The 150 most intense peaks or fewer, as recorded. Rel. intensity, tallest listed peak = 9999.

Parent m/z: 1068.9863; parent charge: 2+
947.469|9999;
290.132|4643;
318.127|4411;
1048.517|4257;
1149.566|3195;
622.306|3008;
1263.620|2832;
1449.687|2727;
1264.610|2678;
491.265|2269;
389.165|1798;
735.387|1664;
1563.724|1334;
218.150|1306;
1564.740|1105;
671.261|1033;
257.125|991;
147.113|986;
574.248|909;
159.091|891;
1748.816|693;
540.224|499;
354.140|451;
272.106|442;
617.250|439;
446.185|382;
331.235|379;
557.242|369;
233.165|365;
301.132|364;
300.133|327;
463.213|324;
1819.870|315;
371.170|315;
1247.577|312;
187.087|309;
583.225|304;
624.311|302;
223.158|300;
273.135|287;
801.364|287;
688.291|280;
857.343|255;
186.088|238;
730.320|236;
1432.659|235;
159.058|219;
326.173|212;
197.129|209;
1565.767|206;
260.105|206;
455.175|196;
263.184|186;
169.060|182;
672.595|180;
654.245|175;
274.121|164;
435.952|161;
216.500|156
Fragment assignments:
* 147.113 = y1+
* 159.091 = W immonium
* 186.088 = int(GQ)
* 218.150 = y2+
* 257.125 = int(AGQ)
* 273.135 = int(NW-CO)
* 274.121 = int(C[+57.0215]L)
* 290.132 = a2+
* 301.132 = int(NW)
* 318.127 = b2+
* 326.173 = int(PDI)
* 331.235 = y3+
* 371.170 = int(AGQN)
* 389.165 = b3+
* 446.185 = b4+
* 491.265 = y4+
* 574.248 = b5+
* 622.306 = y5+
* 671.261 = b6-NH3+
* 688.291 = b6+
* 735.387 = y6+
* 857.343 = b7-NH3+
* 947.469 = y8+
* 1048.517 = y9+
* 1149.566 = y10+
* 1263.620 = y11+
* 1432.659 = y12-NH3+
* 1449.687 = y12+
* 1563.724 = y13+
* 1564.740 = y13+ isotope
* 1748.816 = y15+
Ranked matches:
- MWAGQNWNTTPDIMC[+57.0215]LAK - secure
Modified residues: carbamidomethylation on C15
Monoisotopic mass: 2135.9591 Da
Mass error: -0.5 ppm
Backbone bonds with an ion: 15 of 17
Organism: Nitrososphaera viennensis
Order not fixed by the main ion series: M1-W2, P11-D12

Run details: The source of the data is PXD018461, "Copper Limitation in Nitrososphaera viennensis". The sample under study is from Nitrososphaera viennensis EN76. Recorded for this sample: strain: EN76; material: cells; treatment: copper limitation (TETA chelator); time: 13 days; extract: TRIzol protein extract. Peptides were produced with trypsin as the protease. The instrument in this experiment was Q Exactive Plus. Fragment peaks have been charge-reduced to 1+ wherever their charge could be determined.